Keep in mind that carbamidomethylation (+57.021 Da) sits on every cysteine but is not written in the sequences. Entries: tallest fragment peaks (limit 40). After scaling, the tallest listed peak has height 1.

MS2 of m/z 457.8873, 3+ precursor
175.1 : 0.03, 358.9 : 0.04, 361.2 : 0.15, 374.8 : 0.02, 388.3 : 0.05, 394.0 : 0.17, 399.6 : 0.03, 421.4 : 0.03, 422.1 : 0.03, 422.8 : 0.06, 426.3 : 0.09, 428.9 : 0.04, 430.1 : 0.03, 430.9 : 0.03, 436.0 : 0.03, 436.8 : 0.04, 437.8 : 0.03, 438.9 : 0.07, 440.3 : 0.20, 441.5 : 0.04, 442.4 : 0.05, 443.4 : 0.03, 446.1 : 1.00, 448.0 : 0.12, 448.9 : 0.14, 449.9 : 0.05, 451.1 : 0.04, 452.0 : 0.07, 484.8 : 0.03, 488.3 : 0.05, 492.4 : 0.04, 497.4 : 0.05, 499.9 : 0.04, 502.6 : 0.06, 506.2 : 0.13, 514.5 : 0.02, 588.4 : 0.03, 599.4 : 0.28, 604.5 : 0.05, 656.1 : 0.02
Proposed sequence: SSTQHDQQVVSR
P(correct): 90%
Mods: none
Formula: C54H90N20O22
Explained intensity: 19%
Bond coverage: 4 of 11
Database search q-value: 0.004
Organism: Magallana gigas
Identified fragments: 358.9: y6^2, 361.2: y3, 484.8: y8^2, 506.2: b9^2, 588.4: y5, 599.4: b11^2 or y10^2

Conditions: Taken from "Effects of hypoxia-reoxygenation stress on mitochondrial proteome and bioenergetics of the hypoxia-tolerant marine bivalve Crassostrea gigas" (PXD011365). Species sampled: Magallana gigas. Conditions of this sample: material: gill mitochondria; extract: phosphoprotein-enriched mitochondrial proteins. Peptides were produced with trypsin as the protease. Fragment tolerance: 0.5 m/z.